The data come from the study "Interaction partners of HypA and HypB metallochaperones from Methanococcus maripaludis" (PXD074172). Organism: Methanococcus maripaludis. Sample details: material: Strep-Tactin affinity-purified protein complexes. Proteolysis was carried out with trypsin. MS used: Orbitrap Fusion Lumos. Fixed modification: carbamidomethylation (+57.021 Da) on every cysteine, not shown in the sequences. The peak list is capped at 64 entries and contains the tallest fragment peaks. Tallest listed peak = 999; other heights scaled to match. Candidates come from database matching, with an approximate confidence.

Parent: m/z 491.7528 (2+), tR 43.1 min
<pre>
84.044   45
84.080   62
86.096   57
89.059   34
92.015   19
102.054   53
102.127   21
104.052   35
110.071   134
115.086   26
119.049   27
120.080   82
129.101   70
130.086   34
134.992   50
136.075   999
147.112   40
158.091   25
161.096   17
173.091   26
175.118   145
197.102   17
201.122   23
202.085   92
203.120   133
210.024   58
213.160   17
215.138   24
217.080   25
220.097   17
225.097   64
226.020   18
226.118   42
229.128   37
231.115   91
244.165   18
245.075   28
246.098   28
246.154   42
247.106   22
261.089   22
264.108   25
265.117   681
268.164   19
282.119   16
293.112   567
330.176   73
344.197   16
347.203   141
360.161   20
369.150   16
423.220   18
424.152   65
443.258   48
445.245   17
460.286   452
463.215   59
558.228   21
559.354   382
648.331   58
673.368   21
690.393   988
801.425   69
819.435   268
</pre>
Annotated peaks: y1 +R 175.118, y2 +A 246.154, y3 +T 347.203, y4 +L 460.286, y5 +V 559.354, y6 +M 690.393, y7 +E 819.435, b2 +YE 293.112, b3 +M 424.152, y1-NH3 158.091, y2-NH3 229.128, y3-NH3 330.176, y4-NH3 443.258, y6-NH3 673.368, y7-H2O 801.425, a2 265.117, internal-TA 173.091, internal-MV-CO 203.120, internal-VL 213.160, internal-LT 215.138, internal-MV 231.115, internal-EM 261.089, internal-MVL 344.197, internal-MVLT 445.245, immonium E-H2O 84.044, immonium L/I 86.096, immonium E 102.054, immonium M 104.052, immonium Y 136.075
Sequence: YEMVLTAR [0.99]
Elemental formula: C43H71N11O13S | Theoretical neutral mass: 981.4954 Da | Bonds covered: 7 of 7 | Observed mass: 981.491 Da | Order not fixed by the main ion series: none